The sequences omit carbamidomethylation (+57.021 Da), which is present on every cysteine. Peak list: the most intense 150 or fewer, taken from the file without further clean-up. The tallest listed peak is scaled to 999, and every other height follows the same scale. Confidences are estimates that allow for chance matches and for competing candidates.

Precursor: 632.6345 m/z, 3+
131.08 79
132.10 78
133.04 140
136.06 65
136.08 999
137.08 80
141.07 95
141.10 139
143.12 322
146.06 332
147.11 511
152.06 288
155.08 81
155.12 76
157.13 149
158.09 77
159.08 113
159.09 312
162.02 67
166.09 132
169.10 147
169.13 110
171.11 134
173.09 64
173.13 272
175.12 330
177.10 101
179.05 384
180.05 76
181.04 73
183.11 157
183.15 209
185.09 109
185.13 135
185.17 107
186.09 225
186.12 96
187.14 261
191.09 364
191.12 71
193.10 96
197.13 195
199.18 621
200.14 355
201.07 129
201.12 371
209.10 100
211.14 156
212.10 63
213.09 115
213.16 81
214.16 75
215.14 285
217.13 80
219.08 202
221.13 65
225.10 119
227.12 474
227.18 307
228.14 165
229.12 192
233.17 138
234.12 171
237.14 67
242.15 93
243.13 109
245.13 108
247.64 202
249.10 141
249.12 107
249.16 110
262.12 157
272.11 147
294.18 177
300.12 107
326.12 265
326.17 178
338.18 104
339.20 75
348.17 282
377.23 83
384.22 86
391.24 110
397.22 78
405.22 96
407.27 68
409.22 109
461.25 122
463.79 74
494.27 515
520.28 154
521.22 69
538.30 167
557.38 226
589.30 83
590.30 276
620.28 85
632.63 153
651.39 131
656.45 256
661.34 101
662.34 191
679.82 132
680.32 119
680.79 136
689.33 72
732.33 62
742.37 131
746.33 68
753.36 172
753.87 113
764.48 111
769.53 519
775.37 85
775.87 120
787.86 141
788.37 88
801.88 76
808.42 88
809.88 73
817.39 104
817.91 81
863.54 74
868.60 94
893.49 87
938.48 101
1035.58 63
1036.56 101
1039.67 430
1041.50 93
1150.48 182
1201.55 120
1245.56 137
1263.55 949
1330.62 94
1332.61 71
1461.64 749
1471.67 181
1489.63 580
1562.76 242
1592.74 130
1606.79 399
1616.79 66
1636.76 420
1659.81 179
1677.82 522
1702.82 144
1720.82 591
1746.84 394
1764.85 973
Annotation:
147.11 y_1
294.18 y_2
407.27 y_3
1606.79 y_14
1677.82 y_15
219.08 b_2
1489.63 b_14
1659.81 y_15-H2O
155.08 b_2-CH4SO
201.07 b_2-H2O
272.11 b_3-H2O
191.09 a_2
262.12 a_3
1461.64 a_14
Likeliest peptide: M[Oxidation]AATFIGNSTAIQELFK, carrying a calcium ion in place of two protons (+37.947 Da) at an undetermined site
Posterior probability: 0.35

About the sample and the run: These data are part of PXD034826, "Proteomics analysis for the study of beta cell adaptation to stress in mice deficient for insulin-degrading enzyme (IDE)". The analysed material came from Mus musculus. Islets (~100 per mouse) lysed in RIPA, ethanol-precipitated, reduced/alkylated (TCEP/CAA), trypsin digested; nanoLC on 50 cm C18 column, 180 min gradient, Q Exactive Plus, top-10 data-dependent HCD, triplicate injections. Sample details: strain: NOD; material: pancreatic islets. The sample was digested using trypsin. Fragment peaks have been charge-reduced to 1+ wherever their charge could be determined.